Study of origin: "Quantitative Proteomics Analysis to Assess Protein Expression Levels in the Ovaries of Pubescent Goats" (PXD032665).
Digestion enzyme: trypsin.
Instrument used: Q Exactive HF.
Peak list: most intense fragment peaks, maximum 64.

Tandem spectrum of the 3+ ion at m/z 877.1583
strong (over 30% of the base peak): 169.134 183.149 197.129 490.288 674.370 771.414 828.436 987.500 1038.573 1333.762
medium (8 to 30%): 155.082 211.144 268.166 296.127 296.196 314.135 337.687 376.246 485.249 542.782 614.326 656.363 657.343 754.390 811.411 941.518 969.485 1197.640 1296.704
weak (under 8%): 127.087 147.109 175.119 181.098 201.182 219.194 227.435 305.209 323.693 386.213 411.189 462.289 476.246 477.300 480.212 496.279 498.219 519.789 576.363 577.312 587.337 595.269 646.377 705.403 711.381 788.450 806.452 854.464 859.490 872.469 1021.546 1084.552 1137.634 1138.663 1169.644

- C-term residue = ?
  Arginine, R.

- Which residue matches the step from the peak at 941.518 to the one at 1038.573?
  With a residue mass of 97.053, proline (P) matches the gap of 97.055.

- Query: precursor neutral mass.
  2628.453 Da, i.e. (m/z − 1.00728) × 3.

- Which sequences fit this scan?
  [iTRAQ8plex]-ANPSPTDPIVPVVPIGPPPTGFR
Confidence: firm, 99%

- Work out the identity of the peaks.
  y10+ (1038.573) | VP internal (197.129) | b2+ (490.288) | b7+ (987.500) | b4+ (674.370) | VP-CO internal (169.134) | PI-CO internal (183.149) | y8+ (828.436) | y13+ (1333.762) | y7+ (771.414) | b1+ (376.246) | PTD internal (314.135) | VPV internal (296.196) | PI internal (211.144) | b9+ (1197.640) | b4-H2O+ (656.363) | b4-NH3+ (657.343) | y6++ (337.687) | b7-H2O+ (969.485) | y9+ (941.518) | y8-NH3+ (811.411) | b10+ (1296.704) | PIG internal (268.166) | b5-NH3+ (754.390) | GP internal (155.082) | y11+ (1137.634) | PSPTD internal (498.219) | y7++ (386.213) | a9+ (1169.644) | y5+ (577.312) | y10-NH3+ (1021.546) | a4+ (646.377) | GP-CO internal (127.087) | b3+ (587.337) | y1+ (175.119) | b6+ (872.469) | PSPTDP internal (595.269) | b6-H2O+ (854.464) | b8+ (1084.552) | a2+ (462.289) | PTDP internal (411.189) | y10++ (519.789)

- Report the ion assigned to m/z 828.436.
  m/z 828.436 represents y8+, namely the last 8 residues (GPPPTGFR), charge 1+.

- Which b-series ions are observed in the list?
  b1, b2, b3, b4, b6, b7, b8, b9 and b10.